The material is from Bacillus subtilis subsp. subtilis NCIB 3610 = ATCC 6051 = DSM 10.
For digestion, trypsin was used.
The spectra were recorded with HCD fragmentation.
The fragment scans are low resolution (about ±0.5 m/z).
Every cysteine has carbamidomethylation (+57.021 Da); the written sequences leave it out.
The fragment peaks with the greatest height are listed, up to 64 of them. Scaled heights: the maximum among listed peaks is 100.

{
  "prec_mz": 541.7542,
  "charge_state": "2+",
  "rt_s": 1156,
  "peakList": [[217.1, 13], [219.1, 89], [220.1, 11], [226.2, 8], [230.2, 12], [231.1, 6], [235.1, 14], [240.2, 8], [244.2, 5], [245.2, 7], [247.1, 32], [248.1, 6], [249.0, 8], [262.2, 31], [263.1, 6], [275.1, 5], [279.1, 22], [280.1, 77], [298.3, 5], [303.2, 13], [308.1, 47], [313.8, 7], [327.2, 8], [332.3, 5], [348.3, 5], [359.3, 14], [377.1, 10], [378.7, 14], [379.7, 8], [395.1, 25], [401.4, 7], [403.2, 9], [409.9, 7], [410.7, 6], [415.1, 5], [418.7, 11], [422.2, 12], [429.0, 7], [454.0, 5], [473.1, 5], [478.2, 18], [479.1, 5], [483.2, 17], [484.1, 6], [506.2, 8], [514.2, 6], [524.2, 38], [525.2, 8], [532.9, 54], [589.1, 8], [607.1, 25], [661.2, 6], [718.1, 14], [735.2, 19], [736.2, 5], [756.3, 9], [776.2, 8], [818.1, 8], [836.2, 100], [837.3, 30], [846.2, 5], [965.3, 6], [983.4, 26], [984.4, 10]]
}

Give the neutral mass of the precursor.
Computed: 1081.494 Da. Method: (m/z − 1.00728) × 2.

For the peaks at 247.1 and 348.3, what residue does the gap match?
The spacing of 101.2 matches threonine (T), whose residue mass is 101.0.

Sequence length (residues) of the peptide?
A total of 9 residues.

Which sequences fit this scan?
* VFTQETDDK, probability 99%

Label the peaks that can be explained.
y2 = 262.2; y3 = 377.1; y4 = 478.2; y5 = 607.1; y6 = 735.2; y7 = 836.2; y7++ = 418.7; y8 = 983.4; b2 = 247.1; b3 = 348.3; y2-H2O = 244.2; y2-NH3 = 245.2; y5-H2O = 589.1; y8-H2O = 965.3; a2 = 219.1; y6-H2O++ or y3-H2O = 359.3; p-H2O++ = 532.9; y4 iso1 = 479.1; y6 iso1 = 736.2; y7 iso1 = 837.3; y8 iso1 = 984.4

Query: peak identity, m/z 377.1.
For m/z 377.1, the assignment is y3: the last 3 residues (DDK), charge 1+.

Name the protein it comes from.
Polyketide synthase PksL (pksL, Q05470), residues 2256 to 2264.

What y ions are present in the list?
y2, y3, y4, y5, y6, y7 and y8.

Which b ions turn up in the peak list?
b2 and b3.